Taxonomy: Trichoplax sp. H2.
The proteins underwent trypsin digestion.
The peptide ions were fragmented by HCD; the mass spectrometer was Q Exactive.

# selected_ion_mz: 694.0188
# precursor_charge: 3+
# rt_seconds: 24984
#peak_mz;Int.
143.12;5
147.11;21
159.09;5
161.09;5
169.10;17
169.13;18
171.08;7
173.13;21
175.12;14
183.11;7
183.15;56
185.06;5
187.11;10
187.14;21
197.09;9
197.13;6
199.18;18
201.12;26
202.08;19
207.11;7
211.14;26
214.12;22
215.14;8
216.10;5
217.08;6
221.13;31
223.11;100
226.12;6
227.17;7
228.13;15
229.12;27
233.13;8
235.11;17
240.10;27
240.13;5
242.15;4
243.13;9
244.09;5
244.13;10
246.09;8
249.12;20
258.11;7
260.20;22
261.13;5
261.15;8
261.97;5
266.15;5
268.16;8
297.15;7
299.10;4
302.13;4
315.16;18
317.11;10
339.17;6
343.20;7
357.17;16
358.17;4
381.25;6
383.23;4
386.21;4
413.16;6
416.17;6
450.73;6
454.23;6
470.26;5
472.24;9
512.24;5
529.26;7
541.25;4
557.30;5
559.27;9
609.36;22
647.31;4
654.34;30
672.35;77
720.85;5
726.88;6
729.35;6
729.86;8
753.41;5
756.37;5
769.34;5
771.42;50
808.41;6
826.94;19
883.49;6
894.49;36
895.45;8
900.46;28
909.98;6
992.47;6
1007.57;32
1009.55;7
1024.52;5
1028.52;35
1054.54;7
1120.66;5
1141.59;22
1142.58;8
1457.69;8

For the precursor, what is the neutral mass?
2079.035 Da; that is (m/z − 1.00728) times 3.

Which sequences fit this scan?
#1 KDVESIVEQLNSDVLSTFG, very strong

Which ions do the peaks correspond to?
223.11 is y2 | 226.12 is b2-H2O | 244.13 is b2 | 297.15 is int(LNS-H2O) | 299.10 is int(NSD-H2O) | 302.13 is int(SDV) | 315.16 is int(LNS) | 317.11 is int(NSD) | 339.17 is int(VEQ-H2O) | 343.20 is b3 | 357.17 is int(VEQ) | 386.21 is b7^2 | 416.17 is int(NSDV) | 450.73 is b8^2 | 454.23 is b4-H2O | 472.24 is b4 | 541.25 is b5-H2O | 559.27 is b5 | 654.34 is b6-H2O | 672.35 is b6 | 720.85 is b13-NH3^2 | 729.35 is b13^2 | 729.86 is b13^2 isotope | 753.41 is b7-H2O | 771.42 is b7 | 900.46 is b8 | 1028.52 is b9 | 1141.59 is b10 | 1457.69 is b13

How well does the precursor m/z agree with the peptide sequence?
Calculated m/z: 694.0197; error: -1.3 ppm.